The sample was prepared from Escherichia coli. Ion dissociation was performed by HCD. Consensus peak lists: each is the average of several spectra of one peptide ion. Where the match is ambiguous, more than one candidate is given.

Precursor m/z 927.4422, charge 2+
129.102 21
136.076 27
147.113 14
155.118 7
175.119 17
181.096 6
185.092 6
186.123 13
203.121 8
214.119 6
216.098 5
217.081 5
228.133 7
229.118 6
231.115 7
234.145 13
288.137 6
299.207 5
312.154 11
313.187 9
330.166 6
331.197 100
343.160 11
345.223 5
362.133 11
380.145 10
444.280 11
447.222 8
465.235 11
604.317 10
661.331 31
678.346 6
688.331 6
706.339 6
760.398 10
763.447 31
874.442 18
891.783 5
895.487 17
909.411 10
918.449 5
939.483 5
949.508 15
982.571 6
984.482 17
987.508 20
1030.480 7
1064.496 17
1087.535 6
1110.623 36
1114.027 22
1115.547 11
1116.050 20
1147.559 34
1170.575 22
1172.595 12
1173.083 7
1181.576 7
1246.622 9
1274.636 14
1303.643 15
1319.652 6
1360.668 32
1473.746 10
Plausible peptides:
* YN(deam)TLGGVC(cam)LN(deam)VGC(cam)IPSK	0.99
Calculated monoisotopic mass: 1852.8699 Da
Share of listed intensity explained: 36%
Taxon: Escherichia coli
Stretches of unproven order: Y1-T3, L4-V7, C8-N10
Peak labels: 147.113 is y1+ +K | 234.145 is y2+ +S | 331.197 is y3+ +P | 444.280 is y4+ +I | 604.317 is y5+ +C(cam) | 661.331 is y6+ +G | 760.398 is y7+ +V | 380.145 is b3+ +YN(deam)T | 706.339 is b7+ | 129.102 is y1-H2O+ | 313.187 is y3-H2O+ | 362.133 is b3-H2O+ | 688.331 is b7-H2O+ | 678.346 is a7+ | 214.119 is internal GGV | 228.133 is internal LGG | 312.154 is internal N(deam)TL-H2O | 330.166 is internal N(deam)TL | 136.076 is Imm-Y